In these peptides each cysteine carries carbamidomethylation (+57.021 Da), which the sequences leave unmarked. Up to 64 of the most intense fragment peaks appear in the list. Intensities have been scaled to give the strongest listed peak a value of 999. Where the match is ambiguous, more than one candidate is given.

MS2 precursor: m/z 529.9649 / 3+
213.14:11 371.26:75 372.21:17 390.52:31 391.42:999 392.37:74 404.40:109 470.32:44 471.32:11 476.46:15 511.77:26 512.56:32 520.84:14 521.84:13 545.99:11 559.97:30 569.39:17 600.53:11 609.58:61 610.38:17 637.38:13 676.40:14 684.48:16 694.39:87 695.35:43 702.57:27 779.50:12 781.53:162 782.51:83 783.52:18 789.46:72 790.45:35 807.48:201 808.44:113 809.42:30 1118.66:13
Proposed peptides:
1) IASFFAGIPDVVPVR, probability 99%
Molecular formula: C76H118N18O19
Explained intensity: 88%
Cleavages seen: 9 of 14
From protein: acetyl-CoA C-acyltransferase (CHLRE_17g723650v5, A8J6J6)
Species: Chlamydomonas reinhardtii
Measured neutral mass: 1586.873 Da
Order not shown by the fragments: I1-A2, S3-F5, P13-R15
Fragment ions: 371.26 = y3 | 372.21 = y3 isotope | 391.42 = y7^2+ | 404.40 = b8^2+ | 470.32 = y4 | 471.32 = y4 isotope | 511.77 = y10^2+ | 559.97 = b11^2+ | 569.39 = y5 | 609.58 = b12^2+ | 637.38 = b6 | 684.48 = y6 | 694.39 = b7 | 695.35 = b7 isotope | 702.57 = y13^2+ | 781.53 = y7 | 782.51 = y7 isotope | 789.46 = b8-H2O | 790.45 = b8-H2O isotope | 807.48 = b8 | 808.44 = b8 isotope | 1118.66 = b11

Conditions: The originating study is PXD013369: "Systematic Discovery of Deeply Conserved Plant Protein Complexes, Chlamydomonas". The sample material stems from Chlamydomonas reinhardtii. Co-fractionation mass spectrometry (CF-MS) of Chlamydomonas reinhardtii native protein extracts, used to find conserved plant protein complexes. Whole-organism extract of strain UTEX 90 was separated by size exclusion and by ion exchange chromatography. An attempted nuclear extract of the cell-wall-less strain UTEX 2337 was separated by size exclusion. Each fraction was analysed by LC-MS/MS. Conditions of this sample: run type: fraction series; strain: UTEX 2337 (cell wall-less); material: whole cells; extract: nuclear extract (CelLytic PN kit); method: size exclusion fractionation (BioSep-SEC-s4000), Orbitrap Fusion; fraction: 34. The peptides come from proteins digested with trypsin. Expect fragment mass errors of up to 0.5 m/z.